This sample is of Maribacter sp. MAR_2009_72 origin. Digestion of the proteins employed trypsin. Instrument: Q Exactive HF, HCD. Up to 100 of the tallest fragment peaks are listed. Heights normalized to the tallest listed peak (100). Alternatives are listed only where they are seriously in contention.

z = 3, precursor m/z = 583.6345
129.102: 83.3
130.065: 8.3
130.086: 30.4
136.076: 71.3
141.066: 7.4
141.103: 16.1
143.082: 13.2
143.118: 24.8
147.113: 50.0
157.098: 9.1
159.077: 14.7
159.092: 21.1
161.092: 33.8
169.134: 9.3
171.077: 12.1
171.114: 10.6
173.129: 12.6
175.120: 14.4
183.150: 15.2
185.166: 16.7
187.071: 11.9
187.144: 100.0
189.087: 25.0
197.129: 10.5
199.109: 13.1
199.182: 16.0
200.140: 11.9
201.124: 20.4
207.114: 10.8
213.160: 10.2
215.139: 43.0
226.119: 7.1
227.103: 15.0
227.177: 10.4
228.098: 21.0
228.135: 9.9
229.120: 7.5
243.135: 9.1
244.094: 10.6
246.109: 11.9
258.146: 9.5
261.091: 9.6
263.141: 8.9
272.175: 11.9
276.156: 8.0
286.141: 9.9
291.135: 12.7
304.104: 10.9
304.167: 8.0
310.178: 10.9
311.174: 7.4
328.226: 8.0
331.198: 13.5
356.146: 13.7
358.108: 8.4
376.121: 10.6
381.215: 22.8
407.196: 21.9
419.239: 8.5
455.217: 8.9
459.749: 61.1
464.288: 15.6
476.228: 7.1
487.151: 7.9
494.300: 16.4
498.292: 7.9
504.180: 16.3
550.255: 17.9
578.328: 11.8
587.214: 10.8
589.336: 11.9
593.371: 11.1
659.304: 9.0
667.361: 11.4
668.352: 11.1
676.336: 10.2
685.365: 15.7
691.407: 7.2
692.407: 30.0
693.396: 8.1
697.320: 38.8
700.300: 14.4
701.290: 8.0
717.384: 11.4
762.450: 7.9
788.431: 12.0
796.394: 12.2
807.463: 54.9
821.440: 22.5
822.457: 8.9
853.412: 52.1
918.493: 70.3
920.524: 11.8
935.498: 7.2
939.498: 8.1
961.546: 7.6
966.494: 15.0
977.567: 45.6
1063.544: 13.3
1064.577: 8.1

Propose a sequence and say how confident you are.
1. QDMEITIPEEVFGIK, probability 0.90

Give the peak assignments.
129.102 -> y1-18, 130.086 -> y1-17, 147.113 -> y1, 244.094 -> b2, 358.108 -> b3-17, 459.749 -> y8^2, 464.288 -> y4, 487.151 -> b4-17, 504.180 -> b4, 692.407 -> y6, 700.300 -> b6-18, 701.290 -> b6-17, 821.440 -> y7, 918.493 -> y8